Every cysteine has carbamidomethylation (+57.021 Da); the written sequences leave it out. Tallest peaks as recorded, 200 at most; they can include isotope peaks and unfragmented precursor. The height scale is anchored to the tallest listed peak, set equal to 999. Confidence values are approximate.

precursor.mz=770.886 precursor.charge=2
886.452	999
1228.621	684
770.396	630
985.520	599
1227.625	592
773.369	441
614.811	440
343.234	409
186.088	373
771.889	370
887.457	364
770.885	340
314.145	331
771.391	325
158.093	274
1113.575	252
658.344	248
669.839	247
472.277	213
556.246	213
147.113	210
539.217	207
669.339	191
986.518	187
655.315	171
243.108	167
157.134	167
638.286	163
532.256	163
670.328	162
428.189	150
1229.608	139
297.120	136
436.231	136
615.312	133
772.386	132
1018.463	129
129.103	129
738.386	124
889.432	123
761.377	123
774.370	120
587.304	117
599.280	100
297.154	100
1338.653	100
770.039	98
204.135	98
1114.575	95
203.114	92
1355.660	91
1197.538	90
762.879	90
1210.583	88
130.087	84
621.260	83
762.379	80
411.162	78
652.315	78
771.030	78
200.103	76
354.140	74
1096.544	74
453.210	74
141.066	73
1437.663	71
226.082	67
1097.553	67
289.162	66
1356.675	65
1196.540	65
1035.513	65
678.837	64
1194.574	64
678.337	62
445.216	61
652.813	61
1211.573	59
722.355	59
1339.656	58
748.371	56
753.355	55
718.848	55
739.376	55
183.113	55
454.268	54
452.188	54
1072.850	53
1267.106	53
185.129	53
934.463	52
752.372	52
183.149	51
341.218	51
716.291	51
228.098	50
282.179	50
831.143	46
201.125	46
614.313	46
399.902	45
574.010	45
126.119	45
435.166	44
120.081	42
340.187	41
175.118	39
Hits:
- NAQNQVLDADEPVK 99%
Molecular formula: C64H105N19O25
Monoisotopic mass: 1539.7529 Da
Matched intensity: 65%
Taxon: Pristionchus pacificus
Measured neutral mass: 1539.757 Da
Stretches of unproven order: N1-A2, P12-V13
Fragment annotation: 886.452 y8, 1228.621 y11 13C, 985.520 y9, 1227.625 y11, 773.369 y7, 343.234 y3, 186.088 b2, 771.889 prec 2+ 13C2, 887.457 y8 13C, 770.885 prec 2+, 314.145 b3, 771.391 prec 2+ 13C, 158.093 a2, 1113.575 y10, 658.344 y6, 669.839 y12-NH3 2+, 472.277 y4, 556.246 b5, 147.113 y1, 539.217 b5-NH3, 669.339 y12-H2O 2+, 986.518 y9 13C, 655.315 b6, 243.108 int(QN), 638.286 b6-NH3, 428.189 b4, 297.120 b3-NH3, 772.386 prec 2+ 13C3, 129.103 y1-H2O, 774.370 y7 13C, 587.304 y5, 1338.653 y12-NH3, 1114.575 y10 13C, 1210.583 y11-NH3, 130.087 y1-NH3, 411.162 b4-NH3, 200.103 int(AQ), 1096.544 y10-NH3, 1097.553 y10-NH3 13C, 678.837 y12 2+ 13C, 678.337 y12 2+, 1339.656 y12-NH3 13C, 454.268 y4-H2O, 341.218 int(QVL), 614.313 y11 2+

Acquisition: The study's record names Caenorhabditis briggsae and Pristionchus pacificus. Gravid adult lysate immunoprecipitation; short SDS-PAGE run, in-gel trypsin digestion, StageTip desalting; nano-LC C18 94 min gradient on Q Exactive Plus, top 10 data-dependent acquisition, label-free quantification with MaxQuant. The sample: material: whole animals (gravid adults); genotype: wild type; treatment: IgG control (rabbit IgG); time: adult; extract: immunoprecipitation. The peptides come from proteins digested with trypsin. Acquisition details: instrument Q Exactive Plus, fragmentation HCD.